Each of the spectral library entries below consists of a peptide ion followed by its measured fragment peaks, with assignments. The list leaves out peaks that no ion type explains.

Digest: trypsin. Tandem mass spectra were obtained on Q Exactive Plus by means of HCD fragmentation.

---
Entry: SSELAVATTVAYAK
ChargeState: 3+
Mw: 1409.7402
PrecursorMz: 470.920
peakList:
  129.10: 100  # y1-H2O
  130.09: 58  # y1-NH3
  136.08: 53  # immonium Y
  147.08: 37  # a2
  147.11: 76  # y1
  157.06: 25  # b2-H2O
  175.07: 28  # b2
  201.12: 39  # y2-NH3
  218.15: 55  # y2
  286.10: 32  # b3-H2O
  381.21: 34  # y3
  452.26: 57  # y4
  488.24: 28  # b5
  551.32: 40  # y5
  652.36: 35  # y6
P(correct): 99%

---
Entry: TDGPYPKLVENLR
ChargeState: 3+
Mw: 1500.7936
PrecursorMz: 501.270
peakList:
  127.09: 23  # internal-GP-CO
  136.08: 34  # immonium Y
  155.08: 39  # internal-GP
  175.12: 47  # y1
  189.09: 41  # a2
  199.07: 11  # b2-H2O
  217.08: 44  # b2
  226.15: 52  # internal-PK
  270.11: 12  # internal-DGP
  339.24: 9  # internal-PKL
  402.25: 22  # y3
  436.27: 13  # y7++
  484.80: 54  # y8++
  531.29: 43  # y4
  566.33: 11  # y9++
  630.36: 52  # y5
  643.37: 56  # y11++
  691.88: 11  # y12-H2O++
  700.88: 19  # y12++
  743.44: 67  # y6
  871.54: 20  # y7
  968.59: 100  # y8
  1131.65: 14  # y9
P(correct): 99%

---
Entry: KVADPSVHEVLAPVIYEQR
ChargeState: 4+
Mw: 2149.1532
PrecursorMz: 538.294
peakList:
  136.08: 34  # immonium Y
  169.13: 23  # internal-PV-CO
  175.12: 22  # y1
  197.13: 24  # internal-PV
  286.15: 6  # y2-NH3
  303.18: 43  # y2
  414.23: 7  # b4
  417.73: 15  # b8++
  432.22: 33  # y3
  482.25: 61  # b9++
  518.28: 14  # y13+++
  531.78: 61  # b10++
  588.32: 39  # b11++
  595.28: 100  # y4
  623.85: 56  # b12++
  649.33: 6  # internal-PSVHEV
  672.37: 5  # b13++
  697.39: 6  # b7
  708.37: 66  # y5
  807.43: 6  # y6
  834.45: 30  # b8
  1175.64: 5  # b11
  1246.68: 13  # b12
P(correct): 99%